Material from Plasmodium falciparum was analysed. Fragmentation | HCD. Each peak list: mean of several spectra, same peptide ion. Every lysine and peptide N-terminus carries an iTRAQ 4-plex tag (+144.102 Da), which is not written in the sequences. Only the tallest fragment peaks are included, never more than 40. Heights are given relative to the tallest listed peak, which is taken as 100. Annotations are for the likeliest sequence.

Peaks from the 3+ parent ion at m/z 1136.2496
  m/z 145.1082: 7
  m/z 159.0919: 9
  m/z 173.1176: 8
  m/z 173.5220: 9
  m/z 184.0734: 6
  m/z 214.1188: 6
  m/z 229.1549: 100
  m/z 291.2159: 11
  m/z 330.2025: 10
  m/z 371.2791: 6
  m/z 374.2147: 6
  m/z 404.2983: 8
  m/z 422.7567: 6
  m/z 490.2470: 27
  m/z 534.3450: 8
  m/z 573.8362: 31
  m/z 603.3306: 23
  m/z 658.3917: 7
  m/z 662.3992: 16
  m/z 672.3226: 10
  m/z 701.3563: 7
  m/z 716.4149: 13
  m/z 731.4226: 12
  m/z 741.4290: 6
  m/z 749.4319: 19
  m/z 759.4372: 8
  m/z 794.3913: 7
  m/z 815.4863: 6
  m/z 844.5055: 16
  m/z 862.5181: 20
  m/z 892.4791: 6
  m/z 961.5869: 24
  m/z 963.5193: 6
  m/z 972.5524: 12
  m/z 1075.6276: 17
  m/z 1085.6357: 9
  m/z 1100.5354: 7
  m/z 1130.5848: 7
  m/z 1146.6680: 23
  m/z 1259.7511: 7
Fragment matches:
y3 +QAR: 374.2147
y6 +MKD: 892.4791
y7 +A: 963.5193
b10^2: 701.3563
b11^2 +W: 794.3913
b3-17: 490.2470
b17-18^2: 1100.5354
parent-17^3: 1130.5848
W immonium: 159.0919
whole tag: 145.1082
Likeliest peptide: FNTSIRDFEFWLSEAETLLAMKDQAR
Confidence: 0.60